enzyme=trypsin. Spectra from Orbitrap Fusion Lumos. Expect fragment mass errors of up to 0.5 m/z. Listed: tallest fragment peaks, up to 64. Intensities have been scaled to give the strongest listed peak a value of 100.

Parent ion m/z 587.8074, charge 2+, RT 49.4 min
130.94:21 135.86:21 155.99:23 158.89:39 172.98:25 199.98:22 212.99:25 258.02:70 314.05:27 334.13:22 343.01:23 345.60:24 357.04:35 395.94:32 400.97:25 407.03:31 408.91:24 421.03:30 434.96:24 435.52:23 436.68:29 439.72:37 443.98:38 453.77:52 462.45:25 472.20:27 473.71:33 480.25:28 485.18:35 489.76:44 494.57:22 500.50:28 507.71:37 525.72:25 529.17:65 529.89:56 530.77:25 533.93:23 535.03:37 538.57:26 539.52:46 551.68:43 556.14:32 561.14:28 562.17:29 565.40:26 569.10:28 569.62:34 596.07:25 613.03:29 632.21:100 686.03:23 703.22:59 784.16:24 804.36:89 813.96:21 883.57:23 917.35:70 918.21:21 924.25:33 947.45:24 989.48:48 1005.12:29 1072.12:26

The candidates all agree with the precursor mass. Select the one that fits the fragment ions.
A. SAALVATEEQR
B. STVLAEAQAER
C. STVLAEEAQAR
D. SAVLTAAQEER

Result: D, SAVLTAAQEER.

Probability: 99%
Peak annotations: 130.94 = a2, 158.89 = b2, 258.02 = b3, 472.20 = b5, 561.14 = y4, 632.21 = y5, 703.22 = y6, 804.36 = y7, 917.35 = y8, 918.21 = y8 isotope